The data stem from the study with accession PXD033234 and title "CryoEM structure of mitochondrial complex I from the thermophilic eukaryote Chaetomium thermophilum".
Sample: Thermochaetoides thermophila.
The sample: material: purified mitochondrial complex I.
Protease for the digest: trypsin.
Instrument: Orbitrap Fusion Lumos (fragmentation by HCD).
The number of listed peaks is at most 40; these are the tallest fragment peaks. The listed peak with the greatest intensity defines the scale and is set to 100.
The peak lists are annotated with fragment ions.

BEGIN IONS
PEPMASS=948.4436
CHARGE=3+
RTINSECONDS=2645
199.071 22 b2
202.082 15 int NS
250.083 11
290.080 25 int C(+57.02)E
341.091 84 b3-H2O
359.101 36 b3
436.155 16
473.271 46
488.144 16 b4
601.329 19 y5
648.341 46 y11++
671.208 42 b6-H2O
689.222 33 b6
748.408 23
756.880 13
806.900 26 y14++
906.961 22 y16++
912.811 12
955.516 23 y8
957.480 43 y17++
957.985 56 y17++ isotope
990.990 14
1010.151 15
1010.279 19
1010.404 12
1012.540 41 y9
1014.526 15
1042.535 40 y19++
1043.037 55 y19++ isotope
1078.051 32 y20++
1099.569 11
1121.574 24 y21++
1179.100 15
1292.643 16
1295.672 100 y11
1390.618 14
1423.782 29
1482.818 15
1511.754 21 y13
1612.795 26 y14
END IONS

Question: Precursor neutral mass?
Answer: Take the m/z, subtract 1.00728, multiply what remains by 3, and you get 2842.309 Da.

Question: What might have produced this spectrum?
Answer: (-17.03)-QSC(+57.02)ENSAGLTSLTSEPWGPEKTRPDL, probability 99%

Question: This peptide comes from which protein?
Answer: Uncharacterized protein (CTHT_0052320, G0SDM6, Chaetomium thermophilum), residues 293 to 318.

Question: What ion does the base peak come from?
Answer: The m/z 1295.672 peak is y11, meaning the last 11 residues (PWGPEKTRPDL), charge 1+.